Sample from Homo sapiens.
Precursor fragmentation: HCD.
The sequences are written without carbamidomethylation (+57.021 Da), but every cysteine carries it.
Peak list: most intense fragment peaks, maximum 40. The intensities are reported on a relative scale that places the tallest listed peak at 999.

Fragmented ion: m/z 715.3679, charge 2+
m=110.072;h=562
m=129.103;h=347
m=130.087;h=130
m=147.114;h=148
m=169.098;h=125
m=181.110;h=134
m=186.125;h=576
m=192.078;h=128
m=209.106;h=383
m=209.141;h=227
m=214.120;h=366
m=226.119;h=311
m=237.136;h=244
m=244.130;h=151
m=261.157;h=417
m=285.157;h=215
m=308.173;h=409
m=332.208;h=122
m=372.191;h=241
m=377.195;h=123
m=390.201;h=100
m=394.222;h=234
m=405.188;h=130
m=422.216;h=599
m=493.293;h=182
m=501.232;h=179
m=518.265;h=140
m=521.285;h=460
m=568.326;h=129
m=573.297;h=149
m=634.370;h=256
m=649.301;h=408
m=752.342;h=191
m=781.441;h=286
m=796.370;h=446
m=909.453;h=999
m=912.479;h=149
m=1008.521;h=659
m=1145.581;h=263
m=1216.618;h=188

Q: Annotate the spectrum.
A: 147.114 y1+ +K, 261.157 y2+ +N, 390.201 y3+ +E, 518.265 y4+ +Q, 649.301 y5+ +M, 796.370 y6+ +F, 909.453 y7+ +L, 1008.521 y8+ +V, 1145.581 y9+ +H, 573.297 y9++, 1216.618 y10+ +A, 214.120 b2+ +NV, 285.157 b3+ +A, 422.216 b4+ +H, 521.285 b5+ +V, 634.370 b6+ +L, 781.441 b7+ +F, 912.479 b8+ +M, 129.103 y1-H2O+, 130.087 y1-NH3+, 244.130 y2-NH3+, 372.191 y3-H2O+, 501.232 y4-NH3+, 405.188 b4-NH3+, 186.125 a2+, 394.222 a4+, 493.293 a5+, 181.110 int AH-CO, 209.106 int AH, 209.141 int HV-CO, 237.136 int HV, 308.173 int VAH, 110.072 immonium H

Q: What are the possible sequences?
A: NVAHVLFMQENK
ID confidence: 99%
Could also be: none found

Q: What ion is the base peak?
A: m/z 909.453 corresponds to y7+, i.e. the last 7 residues (LFMQENK), charge 1+.

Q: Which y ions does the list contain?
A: y1, y2, y3, y4, y5, y6, y7, y8, y9 and y10.

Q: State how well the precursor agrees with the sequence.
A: theoretical_mz=715.3665; error=+2.0 ppm.